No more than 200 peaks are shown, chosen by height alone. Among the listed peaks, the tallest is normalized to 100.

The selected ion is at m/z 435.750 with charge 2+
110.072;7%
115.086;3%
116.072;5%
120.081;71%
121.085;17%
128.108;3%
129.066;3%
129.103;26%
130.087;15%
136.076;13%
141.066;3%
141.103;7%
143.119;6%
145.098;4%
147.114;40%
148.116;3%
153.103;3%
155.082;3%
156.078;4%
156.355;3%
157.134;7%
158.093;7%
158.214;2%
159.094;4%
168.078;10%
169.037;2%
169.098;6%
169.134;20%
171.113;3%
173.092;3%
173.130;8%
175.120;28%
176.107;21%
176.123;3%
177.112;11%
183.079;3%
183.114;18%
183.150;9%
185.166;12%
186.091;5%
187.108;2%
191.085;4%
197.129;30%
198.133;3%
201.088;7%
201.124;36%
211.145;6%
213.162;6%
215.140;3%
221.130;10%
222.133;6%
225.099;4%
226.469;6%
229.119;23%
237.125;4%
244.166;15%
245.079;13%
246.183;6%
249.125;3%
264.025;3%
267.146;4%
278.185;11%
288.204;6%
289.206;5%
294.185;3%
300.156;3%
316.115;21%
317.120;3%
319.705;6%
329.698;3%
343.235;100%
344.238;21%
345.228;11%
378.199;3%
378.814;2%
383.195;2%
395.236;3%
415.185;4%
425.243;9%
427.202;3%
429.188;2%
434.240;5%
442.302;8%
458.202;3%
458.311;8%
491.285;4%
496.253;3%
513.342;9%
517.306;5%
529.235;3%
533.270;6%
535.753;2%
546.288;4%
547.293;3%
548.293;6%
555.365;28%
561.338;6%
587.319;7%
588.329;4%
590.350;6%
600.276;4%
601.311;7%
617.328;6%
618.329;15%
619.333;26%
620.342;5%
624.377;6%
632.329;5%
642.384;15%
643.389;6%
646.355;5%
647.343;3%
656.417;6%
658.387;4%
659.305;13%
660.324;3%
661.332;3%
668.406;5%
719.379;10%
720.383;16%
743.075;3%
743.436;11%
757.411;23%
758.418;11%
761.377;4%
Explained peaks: [(147.114, "y1"), (246.183, "y2"), (343.235, "y3"), (442.302, "y4"), (513.342, "y5"), (642.384, "y6"), (757.411, "y7"), (229.119, "b2"), (129.103, "y1-18"), (130.087, "y1-17"), (624.377, "y6-18"), (201.124, "a2"), (300.156, "internal EAV"), (316.115, "internal DEA"), (415.185, "internal DEAV"), (148.116, "y1 isotope"), (317.120, "internal DEA isotope"), (344.238, "y3 isotope"), (643.389, "y6 isotope"), (758.418, "y7 isotope")]
What it could be: {"LDEAVPVK": "99%"}
Modifications: none
Share of listed intensity explained: 32%
Bonds covered: 7 of 7
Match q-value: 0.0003
Neutral mass: 869.485 Da
Residues the ladder does not order: none

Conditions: Digestion: trypsin. Fragmentation | HCD.